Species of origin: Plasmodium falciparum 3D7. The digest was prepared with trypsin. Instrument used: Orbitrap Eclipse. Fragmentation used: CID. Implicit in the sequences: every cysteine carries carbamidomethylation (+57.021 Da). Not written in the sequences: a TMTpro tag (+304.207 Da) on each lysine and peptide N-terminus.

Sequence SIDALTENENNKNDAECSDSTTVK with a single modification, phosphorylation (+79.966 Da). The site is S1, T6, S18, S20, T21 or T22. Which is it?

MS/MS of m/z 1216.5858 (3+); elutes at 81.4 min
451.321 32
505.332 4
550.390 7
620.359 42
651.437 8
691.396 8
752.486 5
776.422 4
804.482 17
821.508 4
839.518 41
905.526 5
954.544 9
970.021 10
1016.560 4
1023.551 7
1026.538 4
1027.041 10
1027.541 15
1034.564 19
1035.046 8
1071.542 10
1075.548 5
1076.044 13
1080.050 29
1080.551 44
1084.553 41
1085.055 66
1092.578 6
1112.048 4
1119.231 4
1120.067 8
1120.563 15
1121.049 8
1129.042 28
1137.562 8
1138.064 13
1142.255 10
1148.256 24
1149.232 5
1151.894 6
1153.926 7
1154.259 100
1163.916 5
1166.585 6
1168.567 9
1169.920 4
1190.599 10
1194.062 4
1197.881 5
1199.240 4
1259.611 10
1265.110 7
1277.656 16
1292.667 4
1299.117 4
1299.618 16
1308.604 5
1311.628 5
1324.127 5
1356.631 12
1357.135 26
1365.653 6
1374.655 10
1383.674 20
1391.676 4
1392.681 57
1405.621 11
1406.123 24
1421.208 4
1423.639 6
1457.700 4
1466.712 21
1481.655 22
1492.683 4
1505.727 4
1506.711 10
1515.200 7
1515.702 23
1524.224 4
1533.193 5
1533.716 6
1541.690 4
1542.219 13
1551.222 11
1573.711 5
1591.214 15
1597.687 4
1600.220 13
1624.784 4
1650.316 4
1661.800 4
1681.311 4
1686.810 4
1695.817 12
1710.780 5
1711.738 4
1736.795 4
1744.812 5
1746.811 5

Answer: S18 (SIDALTENENNKNDAECS[+79.9663]DSTTVK). Localization to S18 is in line with y5 at 839.518 and y6 at 954.544; localization to S20 is not. Fits S18, not T21: y4 at 752.486, y5 at 839.518 and y6 at 954.544. Evidence: y3 at 651.437, y5 at 839.518 and y6 at 954.544. Fits S18. Does not fit T22.

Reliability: 0.99
What each peak is: 451.321 = y1; 505.332 = b2; 550.390 = y2; 620.359 = b3; 651.437 = y3; 691.396 = b4; 752.486 = y4; 776.422 = internal NKND; 804.482 = b5; 821.508 = y5-H2O; 839.518 = y5; 905.526 = b6; 954.544 = y6; 1016.560 = b7-H2O; 1034.564 = b7; 1075.548 = b14-NH3^2+; 1080.050 = y14-H3PO4^2+; 1080.551 = y14-H3PO4^2+ isotope; 1129.042 = y14^2+; 1277.656 = b9; 1383.674 = y10-H3PO4; 1481.655 = y10